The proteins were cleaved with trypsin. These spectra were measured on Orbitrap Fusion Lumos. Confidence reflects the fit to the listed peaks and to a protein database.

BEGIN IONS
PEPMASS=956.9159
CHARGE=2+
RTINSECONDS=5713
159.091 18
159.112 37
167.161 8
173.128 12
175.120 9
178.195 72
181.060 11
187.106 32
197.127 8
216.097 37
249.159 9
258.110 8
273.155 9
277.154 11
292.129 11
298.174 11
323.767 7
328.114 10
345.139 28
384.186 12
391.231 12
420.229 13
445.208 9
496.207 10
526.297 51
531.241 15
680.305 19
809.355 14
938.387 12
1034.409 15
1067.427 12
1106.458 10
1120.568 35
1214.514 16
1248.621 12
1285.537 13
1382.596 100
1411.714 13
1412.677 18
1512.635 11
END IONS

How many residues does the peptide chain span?
The peptide is 17 residues long.

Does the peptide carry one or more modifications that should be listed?
No.

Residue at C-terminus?
Lysine, symbol K.

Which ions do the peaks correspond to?
y4 420.229
y6 +ME 680.305
y7 +E 809.355
y8 +E 938.387
y9 +E 1067.427
y10 +F 1214.514
y11 +A 1285.537
y12 +P 1382.596
b2 +SV 187.106
b5 +SQE 531.241
b4-H2O 384.186
a2 159.112
internal SQE 345.139
internal EPAF 445.208

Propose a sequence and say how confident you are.
1. SVSQEPAFEEEMEAAMK	high

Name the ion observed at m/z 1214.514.
For m/z 1214.514, the assignment is y10: the last 10 residues (FEEEMEAAMK), charge 1+.

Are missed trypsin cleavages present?
No site was missed.